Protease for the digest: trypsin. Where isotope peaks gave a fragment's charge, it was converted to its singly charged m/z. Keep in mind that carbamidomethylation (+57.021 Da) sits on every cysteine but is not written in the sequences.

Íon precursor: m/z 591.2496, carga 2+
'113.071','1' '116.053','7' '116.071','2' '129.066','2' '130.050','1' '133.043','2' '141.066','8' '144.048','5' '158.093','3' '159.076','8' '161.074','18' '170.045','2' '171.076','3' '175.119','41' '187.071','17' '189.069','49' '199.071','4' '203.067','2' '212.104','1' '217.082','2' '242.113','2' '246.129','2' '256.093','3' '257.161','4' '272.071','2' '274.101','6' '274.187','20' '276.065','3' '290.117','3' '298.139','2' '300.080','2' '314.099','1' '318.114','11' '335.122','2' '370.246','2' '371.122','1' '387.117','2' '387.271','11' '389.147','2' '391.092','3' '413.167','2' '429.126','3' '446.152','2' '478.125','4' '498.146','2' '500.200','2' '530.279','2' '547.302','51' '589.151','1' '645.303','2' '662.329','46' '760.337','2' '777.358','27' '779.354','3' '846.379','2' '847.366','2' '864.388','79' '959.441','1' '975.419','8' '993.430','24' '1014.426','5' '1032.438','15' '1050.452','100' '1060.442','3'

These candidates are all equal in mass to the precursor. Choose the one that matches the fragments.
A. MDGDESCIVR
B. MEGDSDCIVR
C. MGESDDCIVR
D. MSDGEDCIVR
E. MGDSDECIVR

Option C: MGESDDCIVR. Matched b and y ions per candidate: 5 for A, 8 for B, 11 for C, 6 for D and 7 for E.

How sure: 99%
Peak labels:
133.043 imm. C(cam)
158.093 y1-NH3
159.076 internal GE-CO
161.074 a2
175.119 y1
187.071 internal GE
189.069 b2
199.071 internal ES-H2O
203.067 internal SD
217.082 internal ES
256.093 internal GES-H2O
257.161 y2-NH3
274.101 internal GES
274.187 y2
276.065 internal DC
290.117 a3
318.114 b3
370.246 y3-NH3
387.271 y3
389.147 internal DCI
391.092 internal DDC
478.125 internal SDDC
530.279 y4-NH3
547.302 y4
645.303 y5-NH3
662.329 y5
760.337 y6-NH3
777.358 y6
846.379 y7-H2O
847.366 y7-NH3
864.388 y7
975.419 y8-H2O
993.430 y8
1032.438 y9-H2O
1050.452 y9